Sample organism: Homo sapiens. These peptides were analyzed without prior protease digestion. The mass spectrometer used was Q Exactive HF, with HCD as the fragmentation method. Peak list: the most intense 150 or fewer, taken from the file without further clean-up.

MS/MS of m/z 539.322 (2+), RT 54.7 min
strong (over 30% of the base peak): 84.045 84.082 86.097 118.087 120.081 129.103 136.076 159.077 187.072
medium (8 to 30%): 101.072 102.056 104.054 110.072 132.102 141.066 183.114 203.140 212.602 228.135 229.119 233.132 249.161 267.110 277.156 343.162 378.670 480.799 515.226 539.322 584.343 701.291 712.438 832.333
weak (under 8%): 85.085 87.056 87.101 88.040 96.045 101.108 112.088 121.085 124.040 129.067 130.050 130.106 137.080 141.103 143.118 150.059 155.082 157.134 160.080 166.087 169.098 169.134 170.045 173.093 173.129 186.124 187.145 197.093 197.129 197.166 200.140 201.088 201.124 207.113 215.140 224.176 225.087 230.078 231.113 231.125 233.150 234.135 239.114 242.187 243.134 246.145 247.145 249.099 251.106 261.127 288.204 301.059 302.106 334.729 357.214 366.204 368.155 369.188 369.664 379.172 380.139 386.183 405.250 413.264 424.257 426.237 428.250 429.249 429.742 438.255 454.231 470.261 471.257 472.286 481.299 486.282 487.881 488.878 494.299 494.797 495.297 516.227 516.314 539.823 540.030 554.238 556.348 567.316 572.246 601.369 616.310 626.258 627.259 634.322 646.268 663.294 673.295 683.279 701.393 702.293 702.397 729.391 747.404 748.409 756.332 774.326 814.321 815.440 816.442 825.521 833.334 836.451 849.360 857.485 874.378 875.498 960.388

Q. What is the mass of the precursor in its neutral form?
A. The neutral mass is 1076.629 Da, from (m/z − 1.00728) × 2.

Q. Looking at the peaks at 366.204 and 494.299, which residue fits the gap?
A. That is a gap of 128.095, so it matches lysine (K) (residue mass 128.095).

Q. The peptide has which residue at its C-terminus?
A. Alanine, i.e. A.

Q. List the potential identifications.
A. KLDNIKYLA (secure, 99%)

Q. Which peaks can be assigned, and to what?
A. 203.14 y2, 366.20 y3, 494.30 y4, 836.45 y7, 242.19 b2, 357.21 b3, 471.26 b4, 584.34 b5, 712.44 b6, 875.50 b7, 438.26 b7²⁺, 494.80 b8²⁺, 224.18 b2-H2O, 454.23 b4-NH3, 567.32 b5-NH3, 857.49 b7-H2O, 429.25 b7-H2O²⁺, 429.74 b7-NH3²⁺, 486.28 b8-NH3²⁺, 101.11 a1, 556.35 a5, 539.32 p²⁺, 84.08 immonium K-NH3, 86.10 immonium L/I, 87.06 immonium N, 88.04 immonium D, 136.08 immonium Y, 85.09 immonium K-NH3 M+1, 87.10 immonium L/I M+1, 137.08 immonium Y M+1, 495.30 b8²⁺ M+1, 539.82 p²⁺ M+1

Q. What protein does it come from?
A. Mitochondrial calcium uniporter regulator 1 (MCUR1, Q96AQ8), residues 333 to 341.

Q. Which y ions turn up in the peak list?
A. y2, y3, y4 and y7.